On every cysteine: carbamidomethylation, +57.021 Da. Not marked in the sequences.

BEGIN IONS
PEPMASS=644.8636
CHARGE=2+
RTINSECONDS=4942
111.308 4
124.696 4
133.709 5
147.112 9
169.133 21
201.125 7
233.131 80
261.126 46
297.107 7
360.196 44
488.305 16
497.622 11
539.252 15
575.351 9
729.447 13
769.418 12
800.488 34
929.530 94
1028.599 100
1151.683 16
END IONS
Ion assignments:
147.112	y1
488.305	y4
729.447	y6
800.488	y7
929.530	y8
1028.599	y9
261.126	b2
360.196	b3
233.131	a2
Top candidate: M[Oxidation]LVEAQLDLLK [0.99]
Mods: oxidation on M1
Error: +1.4 ppm
Intensity explained: 80%
Bond coverage: 6 of 10
Neutral mass: 1287.713 Da
Order not shown by the fragments: M1-L2, Q6-L7, D8-L10

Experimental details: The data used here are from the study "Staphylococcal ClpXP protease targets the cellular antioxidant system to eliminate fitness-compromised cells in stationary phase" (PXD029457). Organism(s): Staphylococcus aureus. The peptides come from proteins digested with trypsin. Acquired on Orbitrap Fusion Lumos.